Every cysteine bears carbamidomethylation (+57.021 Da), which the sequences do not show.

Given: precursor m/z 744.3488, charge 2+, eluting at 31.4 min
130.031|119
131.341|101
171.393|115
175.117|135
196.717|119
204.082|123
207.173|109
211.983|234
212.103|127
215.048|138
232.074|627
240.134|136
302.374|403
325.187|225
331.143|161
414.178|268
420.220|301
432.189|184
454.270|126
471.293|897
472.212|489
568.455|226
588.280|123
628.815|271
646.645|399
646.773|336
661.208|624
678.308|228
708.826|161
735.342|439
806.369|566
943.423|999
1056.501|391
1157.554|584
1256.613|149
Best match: ACVTLHQEEASSR
How sure: firm, 99%
Close rivals: none close
Modifications: only the fixed ones
Precursor error: -0.3 ppm
Bonds covered: 9 of 12
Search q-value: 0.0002
Taxon: Mus musculus
Peak labels: [(175.117, "y1"), (420.220, "y4"), (678.308, "y6"), (806.369, "y7"), (943.423, "y8"), (472.212, "y8^2"), (1056.501, "y9"), (1157.554, "y10"), (1256.613, "y11"), (628.815, "y11^2"), (708.826, "y12^2"), (232.074, "b2"), (331.143, "b3"), (432.189, "b4"), (414.178, "b4-18"), (204.082, "a2"), (735.342, "precursor-18^2")]

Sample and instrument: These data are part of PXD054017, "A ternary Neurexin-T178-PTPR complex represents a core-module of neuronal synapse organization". Organisms in this study: Mus musculus and Rattus norvegicus. Sample details: material: brain membrane fraction; treatment: none (input membranes); method: Q Exactive HF-X, HCD top25. Enzyme used for proteolysis: trypsin. The fragmentation method was HCD.